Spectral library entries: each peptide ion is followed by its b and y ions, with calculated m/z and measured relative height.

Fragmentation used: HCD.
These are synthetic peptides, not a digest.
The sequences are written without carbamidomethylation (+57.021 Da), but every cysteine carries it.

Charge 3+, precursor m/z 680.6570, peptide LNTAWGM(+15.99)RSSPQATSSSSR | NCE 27
175.119 2 y1+
228.134 30 b2+
329.182 17 b3+
400.219 6 b4+
436.215 6 y4+
460.725 28 y9++
504.241 2 y10++
523.247 12 y5+
560.764 2 b10++
586.298 4 b5+
609.290 2 b11++
624.295 19 y6+
625.808 3 y12++
673.320 2 b12++
695.332 21 y7+
699.326 6 y13++
708.838 1 b13++
727.836 73 y14++
820.876 100 y15++
823.390 5 y8+
856.394 43 y16++
906.918 61 y17++
920.443 19 y9+
963.940 15 y18++
1007.475 3 y10+
1094.507 2 y11+
1120.520 11 b10+

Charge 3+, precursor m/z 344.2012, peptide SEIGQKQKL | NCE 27
132.102 23 y1+
217.082 55 b2+
260.197 21 y2+
322.708 3 y5++
351.219 86 y6++
388.255 12 y3+
407.761 72 y7++
472.282 9 y8++
516.350 30 y4+
644.409 8 y5+
701.430 100 y6+
814.515 2 y7+

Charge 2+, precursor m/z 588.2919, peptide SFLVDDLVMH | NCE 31
156.077 25 y1+
235.108 100 b2+
287.117 46 y2+
348.192 47 b3+
386.186 16 y3+
447.260 3 b4+
471.242 3 y8++
499.270 8 y4+
614.297 12 y5+
729.324 65 y6+
828.392 63 y7+
941.476 47 y8+

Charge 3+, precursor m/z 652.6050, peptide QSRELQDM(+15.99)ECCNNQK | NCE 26
147.113 19 y1+
275.171 12 y2+
307.666 3 b5++
332.148 3 y5++
371.696 13 b6++
372.199 8 b3+
389.214 16 y3+
412.163 28 y6++
429.209 33 b7++
476.684 3 y7++
501.242 6 b4+
502.727 23 b8++
503.257 26 y4+
550.202 24 y8++
567.248 23 b9++
607.715 20 y9++
614.326 33 b5+
647.264 89 b10++
663.288 66 y5+
671.745 6 y10++
727.279 2 b11++
728.287 2 y11++
742.384 46 b6+
784.300 3 b12++
823.319 100 y6+
857.411 38 b7+
870.859 9 y13++
905.351 10 b14++
914.375 14 y14++
952.361 72 y7+
1004.447 12 b8+
1099.396 13 y8+
1133.489 12 b9+
1214.423 19 y9+

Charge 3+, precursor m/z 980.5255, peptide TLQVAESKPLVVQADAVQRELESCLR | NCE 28
175.119 11 y1+
215.139 18 b2+
343.198 66 b3+
442.266 21 b4+
513.303 11 b5+
535.266 13 y4+
642.346 11 b6+
680.854 32 y11++
729.378 8 b7+
777.392 5 y6+
837.915 5 y14++
857.473 3 b8+
887.449 5 y15++
906.435 3 y7+
936.983 3 y16++
1042.052 100 y18++
1106.099 16 y19++
1138.634 3 b21++
1149.615 32 y20++
1214.137 26 y21++
1249.655 42 y22++
1299.189 18 y23++
1360.700 8 y11+
1363.219 3 y24++
1579.869 3 b15+

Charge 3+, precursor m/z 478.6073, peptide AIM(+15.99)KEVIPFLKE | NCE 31
148.060 4 y1+
185.128 13 b2+
276.155 30 y2+
295.154 2 b5++
317.184 69 y5++
332.164 12 b3+
344.689 5 b6++
373.726 1 y6++
389.239 23 y3+
401.231 1 b7++
460.259 6 b4+
536.308 19 y4+
589.301 25 b5+
633.361 100 y5+
688.370 82 b6+
746.445 2 y6+
801.454 11 b7+

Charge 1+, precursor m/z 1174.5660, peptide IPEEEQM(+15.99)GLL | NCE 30
211.144 21 b2+
245.186 3 y2+
302.207 2 y3+
340.187 22 b3+
449.243 12 y4+
469.229 37 b4+
577.301 23 y5+
598.272 63 b5+
706.344 3 y6+
726.330 100 b6+
835.387 4 y7+
873.366 41 b7+
930.387 80 b8+
964.429 2 y8+
1043.471 49 b9+
1061.482 47 y9+

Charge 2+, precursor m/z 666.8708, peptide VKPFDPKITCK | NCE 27
147.113 2 y1+
228.171 16 b2+
307.143 1 y2+
408.191 2 y3+
504.763 1 y8++
553.289 100 y9++
587.319 5 b5+
617.337 9 y10++
746.423 24 y6+
861.450 4 y7+
1008.518 3 y8+
1105.571 48 y9+

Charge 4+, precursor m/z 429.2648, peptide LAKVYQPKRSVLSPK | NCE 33
147.113 20 y1+
185.128 15 b2+
244.166 71 y2+
313.223 4 b3+
331.198 20 y3+
337.882 7 y9+++
393.745 3 y7++
412.292 10 b4+
424.259 9 b11+++
434.922 4 y11+++
444.282 6 y4+
457.793 5 y8++
461.954 3 b12+++
467.945 10 y12+++
490.965 4 b13+++
506.319 92 y9++
510.644 37 y13+++
523.315 5 b14+++
534.323 27 y14+++
543.350 2 y5+
570.348 17 y10++
575.355 5 b5+
630.382 4 y6+
635.885 7 b11++
651.880 84 y11++
692.427 11 b12++
701.414 100 y12++
735.943 2 b13++
765.462 2 y13++
786.483 2 y7+
914.578 1 y8+
1011.631 19 y9+

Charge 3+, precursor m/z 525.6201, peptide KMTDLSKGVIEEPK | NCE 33
147.113 14 y1+
244.166 100 y2+
260.143 4 b2+
361.190 3 b3+
373.208 7 y3+
431.229 3 b8++
450.263 9 y8++
476.217 12 b4+
480.763 4 b9++
493.779 7 y9++
502.251 14 y4+
537.305 3 b10++
550.322 13 y10++
589.301 8 b5+
607.835 5 y11++
615.335 29 y5+
658.359 30 y12++
676.333 9 b6+
714.403 9 y6+
714.874 5 b13++
723.879 34 y13++
771.425 51 y7+
804.428 5 b7+
861.450 3 b8+
899.520 8 y8+
960.518 3 b9+
986.552 9 y9+
1099.636 1 y10+
1214.663 1 y11+